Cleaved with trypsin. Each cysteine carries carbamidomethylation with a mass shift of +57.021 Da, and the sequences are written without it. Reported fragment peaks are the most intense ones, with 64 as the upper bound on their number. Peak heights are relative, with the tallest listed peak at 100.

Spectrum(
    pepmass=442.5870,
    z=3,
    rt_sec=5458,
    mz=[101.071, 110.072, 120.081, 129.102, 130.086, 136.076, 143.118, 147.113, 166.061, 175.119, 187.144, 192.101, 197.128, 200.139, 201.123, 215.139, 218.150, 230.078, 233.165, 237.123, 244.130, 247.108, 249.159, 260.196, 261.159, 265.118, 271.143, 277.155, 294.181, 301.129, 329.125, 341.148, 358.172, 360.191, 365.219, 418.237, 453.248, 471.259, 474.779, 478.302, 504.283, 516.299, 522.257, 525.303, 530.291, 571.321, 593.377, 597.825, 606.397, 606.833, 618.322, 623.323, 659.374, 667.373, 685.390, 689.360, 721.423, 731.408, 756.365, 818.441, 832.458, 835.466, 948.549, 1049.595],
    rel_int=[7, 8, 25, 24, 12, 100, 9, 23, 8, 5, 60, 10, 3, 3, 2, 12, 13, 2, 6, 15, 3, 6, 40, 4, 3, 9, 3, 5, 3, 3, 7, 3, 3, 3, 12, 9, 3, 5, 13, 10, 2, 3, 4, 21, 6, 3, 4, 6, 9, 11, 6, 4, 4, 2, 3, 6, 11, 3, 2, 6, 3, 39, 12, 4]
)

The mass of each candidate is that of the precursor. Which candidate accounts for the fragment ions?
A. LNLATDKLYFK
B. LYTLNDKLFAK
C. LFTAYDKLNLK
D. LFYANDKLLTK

Candidate B, LYTLNDKLFAK. b and y ions matched in the spectrum: 3 for A, 14 for B, 4 for C and 3 for D.

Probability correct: 99%
Peaks accounted for: y1+ at 147.113 | y2+ at 218.150 | y3+ at 365.219 | y4+ at 478.302 | y5+ at 606.397 | y6+ at 721.423 | y7+ at 835.466 | y7++ at 418.237 | y8+ at 948.549 | y8++ at 474.779 | y9+ at 1049.595 | y9++ at 525.303 | y10++ at 606.833 | b2+ at 277.155 | y1-H2O+ at 129.102 | y1-NH3+ at 130.086 | y2-H2O+ at 200.139 | y2-NH3+ at 201.123 | y7-NH3+ at 818.441 | y9-H2O++ at 516.299 | y10-H2O++ at 597.825 | b3-H2O+ at 360.191 | a2+ at 249.159 | int TL-CO at 187.144 | int TL-H2O at 197.128 | int TL at 215.139 | int ND at 230.078 | int LF-CO at 233.165 | int YT-CO at 237.123 | int DK at 244.130 | int YT-H2O at 247.108 | int LF at 261.159 | int YT at 265.118 | int NDK at 358.172 | int LNDK at 471.259 | int DKLF at 504.283 | immonium F at 120.081 | immonium Y at 136.076